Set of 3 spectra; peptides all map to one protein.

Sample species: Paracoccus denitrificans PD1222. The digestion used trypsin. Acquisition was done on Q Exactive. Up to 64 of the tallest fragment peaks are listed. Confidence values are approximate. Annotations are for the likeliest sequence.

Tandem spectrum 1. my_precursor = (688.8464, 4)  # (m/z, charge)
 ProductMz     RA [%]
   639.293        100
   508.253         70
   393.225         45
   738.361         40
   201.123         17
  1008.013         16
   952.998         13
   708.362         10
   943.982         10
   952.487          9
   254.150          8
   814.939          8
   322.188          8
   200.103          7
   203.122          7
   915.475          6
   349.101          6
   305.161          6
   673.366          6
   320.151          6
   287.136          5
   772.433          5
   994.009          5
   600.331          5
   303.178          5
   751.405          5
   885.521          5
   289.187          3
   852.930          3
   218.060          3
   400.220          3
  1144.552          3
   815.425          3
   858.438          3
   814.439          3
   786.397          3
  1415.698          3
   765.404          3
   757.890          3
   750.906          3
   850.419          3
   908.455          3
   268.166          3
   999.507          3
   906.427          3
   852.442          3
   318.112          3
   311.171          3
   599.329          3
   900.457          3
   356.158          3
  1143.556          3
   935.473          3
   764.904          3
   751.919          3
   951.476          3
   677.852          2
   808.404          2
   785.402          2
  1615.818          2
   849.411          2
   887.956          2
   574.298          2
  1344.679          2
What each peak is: 322.188 y2, 393.225 y3, 508.253 y4, 639.293 y5, 320.151 y5^2+, 738.361 y6, 201.123 b2, 400.220 b4, 600.331 b6, 708.362 b13^2+, 764.904 b14^2+, 814.439 b15^2+, 915.475 b17^2+, 943.982 b18^2+, 1008.013 b19^2+, 305.161 y2-17, 254.150 b3-18, 935.473 b18-17^2+, 999.507 b19-17^2+, 200.103 internal-AQ, 287.136 internal-SAQ, 318.112 internal-MDA, 765.404 b14^2+ iso1
Rank 1: ISAQSLANWLHHGIVSDGQVMDAFR
Chance of being right: 99%
Alternatives: none close

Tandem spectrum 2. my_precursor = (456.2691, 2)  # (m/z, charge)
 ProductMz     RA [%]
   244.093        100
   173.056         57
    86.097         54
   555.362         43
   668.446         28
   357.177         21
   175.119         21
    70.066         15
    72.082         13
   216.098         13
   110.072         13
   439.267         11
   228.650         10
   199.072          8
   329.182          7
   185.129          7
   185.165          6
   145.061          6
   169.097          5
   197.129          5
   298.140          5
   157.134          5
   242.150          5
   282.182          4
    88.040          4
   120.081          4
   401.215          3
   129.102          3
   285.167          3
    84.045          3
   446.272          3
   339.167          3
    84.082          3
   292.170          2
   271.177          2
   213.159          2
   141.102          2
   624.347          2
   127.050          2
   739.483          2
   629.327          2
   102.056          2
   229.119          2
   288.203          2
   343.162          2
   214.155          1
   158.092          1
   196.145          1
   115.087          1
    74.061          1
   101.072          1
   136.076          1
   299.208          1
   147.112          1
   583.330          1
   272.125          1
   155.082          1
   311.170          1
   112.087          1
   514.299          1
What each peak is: 175.119 y1, 288.203 y2, 228.650 y4^2+, 555.362 y5, 668.446 y6, 739.483 y7, 173.056 b2, 244.093 b3, 357.177 b4, 158.092 y1-17, 271.177 y2-17, 439.267 y4-17, 339.167 b4-18, 88.040 a1, 145.061 a2, 216.098 a3, 329.182 a4, 141.102 internal-PA-28, 157.134 internal-AL-28, 169.097 internal-PA, 185.129 internal-AL, 185.165 internal-LV-28, 197.129 internal-VP, 213.159 internal-LV, 242.150 internal-GAL, 282.182 internal-PAL, 70.066 imm. P, 72.082 imm. V, 86.097 imm. L/I, 112.087 imm. R-17
Rank 1: DGALVPALR
Chance of being right: 99%
Alternatives: none close

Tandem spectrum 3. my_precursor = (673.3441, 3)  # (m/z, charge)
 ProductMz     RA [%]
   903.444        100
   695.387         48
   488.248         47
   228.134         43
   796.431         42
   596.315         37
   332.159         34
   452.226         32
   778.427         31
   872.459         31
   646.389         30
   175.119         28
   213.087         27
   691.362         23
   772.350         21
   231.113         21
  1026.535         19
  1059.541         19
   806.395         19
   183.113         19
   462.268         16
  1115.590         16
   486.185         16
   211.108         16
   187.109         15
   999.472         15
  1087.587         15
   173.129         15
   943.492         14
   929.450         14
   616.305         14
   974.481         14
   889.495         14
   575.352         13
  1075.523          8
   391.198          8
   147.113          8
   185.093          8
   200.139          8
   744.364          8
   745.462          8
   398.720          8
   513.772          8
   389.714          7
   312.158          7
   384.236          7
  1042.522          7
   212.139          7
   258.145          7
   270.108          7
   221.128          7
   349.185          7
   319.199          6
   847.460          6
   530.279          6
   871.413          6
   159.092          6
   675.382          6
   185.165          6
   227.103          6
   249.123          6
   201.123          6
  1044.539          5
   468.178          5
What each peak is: 147.113 y1, 319.199 y3, 691.362 y7, 806.395 y8, 903.444 y9, 452.226 y9^2+, 974.481 y10, 1075.523 y11, 384.236 b3, 596.315 b5, 695.387 b6, 796.431 b7, 398.720 b7^2+, 943.492 b8, 1044.539 b9, 1115.590 b10, 200.139 y2-18, 201.123 y2-17, 530.279 y5-17, 778.427 b7-18, 389.714 b7-18^2+, 1026.535 b9-18, 513.772 b9-18^2+, 1087.587 a10, 185.093 internal-PD-28, 213.087 internal-PD, 221.128 internal-TF-28, 228.134 internal-LN, 231.113 internal-TF-18, 249.123 internal-TF, 270.108 internal-PDG, 312.158 internal-PDV, 486.185 internal-PDGSE
Rank 1: RLNPDVTFTAPDGSEVTAK
Chance of being right: 99%
Alternatives: none close

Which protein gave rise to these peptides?
Malate synthase G (glcB, A1B9C3).

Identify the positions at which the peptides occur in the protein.
DGALVPALR (193-201), RLNPDVTFTAPDGSEVTAK (302-320), ISAQSLANWLHHGIVSDGQVMDAFR (625-649).

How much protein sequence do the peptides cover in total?
53 of 715 residues; coverage 7%.